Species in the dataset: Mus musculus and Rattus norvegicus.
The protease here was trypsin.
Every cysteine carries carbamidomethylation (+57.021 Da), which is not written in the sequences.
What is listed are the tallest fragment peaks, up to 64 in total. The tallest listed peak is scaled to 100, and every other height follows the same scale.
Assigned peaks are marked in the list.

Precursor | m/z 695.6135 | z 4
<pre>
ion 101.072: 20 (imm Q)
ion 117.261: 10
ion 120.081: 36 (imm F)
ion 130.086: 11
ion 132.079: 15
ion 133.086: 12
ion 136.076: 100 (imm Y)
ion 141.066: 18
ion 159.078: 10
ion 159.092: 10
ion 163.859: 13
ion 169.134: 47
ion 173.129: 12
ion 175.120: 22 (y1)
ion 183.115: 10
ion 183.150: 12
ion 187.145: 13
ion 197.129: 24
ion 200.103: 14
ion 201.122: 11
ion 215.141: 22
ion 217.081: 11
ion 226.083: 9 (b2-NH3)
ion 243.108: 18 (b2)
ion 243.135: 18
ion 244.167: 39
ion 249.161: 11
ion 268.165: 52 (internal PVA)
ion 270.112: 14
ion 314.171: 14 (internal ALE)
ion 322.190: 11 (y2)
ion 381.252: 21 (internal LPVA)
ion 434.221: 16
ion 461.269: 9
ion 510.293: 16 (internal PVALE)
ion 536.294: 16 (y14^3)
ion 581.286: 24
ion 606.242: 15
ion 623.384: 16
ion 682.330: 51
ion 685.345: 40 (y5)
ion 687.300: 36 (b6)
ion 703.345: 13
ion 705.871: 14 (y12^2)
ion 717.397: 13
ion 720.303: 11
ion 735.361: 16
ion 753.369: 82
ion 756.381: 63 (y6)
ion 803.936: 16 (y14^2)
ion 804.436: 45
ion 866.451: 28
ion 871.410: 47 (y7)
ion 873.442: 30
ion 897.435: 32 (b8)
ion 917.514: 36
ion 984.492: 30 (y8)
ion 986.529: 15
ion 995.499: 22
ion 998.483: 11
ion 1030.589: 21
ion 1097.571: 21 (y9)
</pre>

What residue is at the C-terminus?
It is arginine (R).

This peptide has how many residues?
Residue count: 24.

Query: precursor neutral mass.
2778.425 Da, obtained as 4 × (m/z − 1.00728).

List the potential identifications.
- NQDTLDPIYLPVALELLDAPEHFR (very strong, 99%)

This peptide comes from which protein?
RCG47487, isoform CRA_a (rCG_47487, A6I063, Rattus norvegicus), residues 33 to 56 (shared; other genes: 1).

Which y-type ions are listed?
y1, y2, y5, y6, y7, y8, y9, y12 and y14.